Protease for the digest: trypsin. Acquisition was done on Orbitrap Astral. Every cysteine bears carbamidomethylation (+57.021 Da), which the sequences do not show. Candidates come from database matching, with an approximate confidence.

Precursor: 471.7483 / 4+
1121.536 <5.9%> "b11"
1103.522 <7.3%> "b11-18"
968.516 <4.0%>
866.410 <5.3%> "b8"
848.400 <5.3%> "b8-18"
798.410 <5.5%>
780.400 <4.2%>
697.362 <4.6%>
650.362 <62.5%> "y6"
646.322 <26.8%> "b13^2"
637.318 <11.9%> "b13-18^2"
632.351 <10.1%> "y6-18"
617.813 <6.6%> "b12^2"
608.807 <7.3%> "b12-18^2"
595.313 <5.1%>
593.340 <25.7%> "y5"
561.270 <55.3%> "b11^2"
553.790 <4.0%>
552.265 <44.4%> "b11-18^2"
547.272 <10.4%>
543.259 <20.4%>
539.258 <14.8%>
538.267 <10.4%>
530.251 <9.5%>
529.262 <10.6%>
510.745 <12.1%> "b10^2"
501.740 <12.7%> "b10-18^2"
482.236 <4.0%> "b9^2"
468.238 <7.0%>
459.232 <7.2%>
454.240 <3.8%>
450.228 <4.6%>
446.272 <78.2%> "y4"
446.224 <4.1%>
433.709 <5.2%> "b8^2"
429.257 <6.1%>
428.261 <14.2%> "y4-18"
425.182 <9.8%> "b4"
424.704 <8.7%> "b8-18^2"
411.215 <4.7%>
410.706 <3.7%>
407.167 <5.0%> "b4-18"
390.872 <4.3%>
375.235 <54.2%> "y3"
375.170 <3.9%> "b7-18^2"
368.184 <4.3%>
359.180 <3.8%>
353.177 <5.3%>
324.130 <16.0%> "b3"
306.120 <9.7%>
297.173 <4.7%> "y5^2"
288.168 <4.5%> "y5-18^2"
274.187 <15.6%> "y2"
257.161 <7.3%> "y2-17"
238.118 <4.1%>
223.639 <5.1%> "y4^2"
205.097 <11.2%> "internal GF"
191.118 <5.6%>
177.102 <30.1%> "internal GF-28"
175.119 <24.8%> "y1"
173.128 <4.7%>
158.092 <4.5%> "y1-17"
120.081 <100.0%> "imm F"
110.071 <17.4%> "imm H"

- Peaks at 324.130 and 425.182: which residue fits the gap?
  For a gap of 101.052, the match is threonine (T), with residue mass 101.048.

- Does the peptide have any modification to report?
  No, none to report.

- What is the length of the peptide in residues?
  Length: 18 residues.

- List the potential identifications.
  EGHTGERVPGTIGFATVR (confidence 0.99)

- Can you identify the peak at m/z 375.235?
  The m/z 375.235 peak is y3, meaning the last 3 residues (TVR), charge 1+.

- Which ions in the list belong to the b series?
  b3, b4, b8, b9, b10, b11, b12 and b13.